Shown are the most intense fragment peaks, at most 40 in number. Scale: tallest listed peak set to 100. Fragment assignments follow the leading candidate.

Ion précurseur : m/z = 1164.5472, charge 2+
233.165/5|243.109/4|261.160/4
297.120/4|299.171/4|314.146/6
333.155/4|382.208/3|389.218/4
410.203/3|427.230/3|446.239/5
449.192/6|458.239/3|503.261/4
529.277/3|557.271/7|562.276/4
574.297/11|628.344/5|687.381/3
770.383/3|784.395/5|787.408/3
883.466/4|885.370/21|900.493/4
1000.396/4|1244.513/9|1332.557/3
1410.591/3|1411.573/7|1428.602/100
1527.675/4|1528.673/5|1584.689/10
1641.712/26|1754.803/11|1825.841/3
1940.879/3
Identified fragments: 449.192 = y(3) +C(cam)NR; 562.276 = y(4) +L; 885.370 = y(6) +C(cam)Y; 1000.396 = y(7) +D; 1244.513 = y(9) +PF; 1428.602 = y(11) +PS; 1527.675 = y(12) +V; 1584.689 = y(13) +G; 1641.712 = y(14) +G; 1754.803 = y(15) +L; 1825.841 = y(16) +A; 261.160 = b(2) +FL; 389.218 = b(3) +Q; 503.261 = b(4) +N; 574.297 = b(5) +A; 687.381 = b(6) +L; 900.493 = b(9) +GGV; 1410.591 = y(11)-H2O; 1411.573 = y(11)-NH3; 557.271 = b(5)-NH3; 784.395 = b(8)-NH3; 883.466 = b(9)-NH3; 233.165 = a(2); 243.109 = int(QN); 299.171 = int(NAL); 314.146 = int(QNA); 427.230 = int(LQNA); 1528.673 = y(12) M+1
Top hit: FLQNALGGVPSPFDC(cam)YLC(cam)NR
Estimated confidence: 99%
PTMs: carbamidomethylation on C15 and carbamidomethylation on C18 | Elemental formula: C103H154N28O30S2 | Monoisotopic mass: 2327.0827 Da | Precursor mass error: -1.2 ppm | Bonds covered: 13 of 19 | Neutral mass: 2327.080 Da

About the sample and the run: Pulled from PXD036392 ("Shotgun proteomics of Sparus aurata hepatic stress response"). The biological material was derived from Sparus aurata. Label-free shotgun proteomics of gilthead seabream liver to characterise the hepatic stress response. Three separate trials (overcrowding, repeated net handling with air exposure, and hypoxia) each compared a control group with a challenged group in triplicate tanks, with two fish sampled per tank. The sample: material: liver; trial: net handling; time: 45 days. Digestion of the proteins employed trypsin. What were the spectra measured on? Q Exactive.